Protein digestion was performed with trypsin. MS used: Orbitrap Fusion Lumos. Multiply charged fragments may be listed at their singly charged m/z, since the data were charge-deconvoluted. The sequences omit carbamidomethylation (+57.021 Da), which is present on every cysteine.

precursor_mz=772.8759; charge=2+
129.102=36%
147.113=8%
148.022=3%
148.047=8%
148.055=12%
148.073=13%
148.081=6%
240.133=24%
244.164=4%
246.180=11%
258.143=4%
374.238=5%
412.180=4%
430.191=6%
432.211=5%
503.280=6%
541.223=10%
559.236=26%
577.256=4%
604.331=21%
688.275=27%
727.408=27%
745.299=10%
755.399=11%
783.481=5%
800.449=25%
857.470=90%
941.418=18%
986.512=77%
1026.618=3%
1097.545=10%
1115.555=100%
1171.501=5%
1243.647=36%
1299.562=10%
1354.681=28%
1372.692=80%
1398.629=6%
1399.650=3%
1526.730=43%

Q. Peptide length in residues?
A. It has 14 residues.

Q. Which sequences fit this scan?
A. GDEKEEGPVTEQVK 99%

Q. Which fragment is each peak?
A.
mz,ion
147.113,y1
246.180,y2
374.238,y3
503.280,y4
604.331,y5
800.449,y7
857.470,y8
986.512,y9
1115.555,y10
1243.647,y11
1372.692,y12
430.191,b4
559.236,b5
688.275,b6
745.299,b7
941.418,b9
1171.501,b11
1299.562,b12
1398.629,b13
129.102,y1-H2O
1097.545,y10-H2O
1354.681,y12-H2O
412.180,b4-H2O
541.223,b5-H2O
577.256,b11-H2O(2+)
240.133,internal EK-H2O
258.143,internal EK

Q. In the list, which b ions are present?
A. b4, b5, b6, b7, b9, b11, b12 and b13.

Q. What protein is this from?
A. Ataxin-2-like protein (Atxn2l, Q7TQH0), residues 645 to 658.

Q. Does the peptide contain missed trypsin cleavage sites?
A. The sequence shows 1: after K4.

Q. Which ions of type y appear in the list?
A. y1, y2, y3, y4, y5, y7, y8, y9, y10, y11 and y12.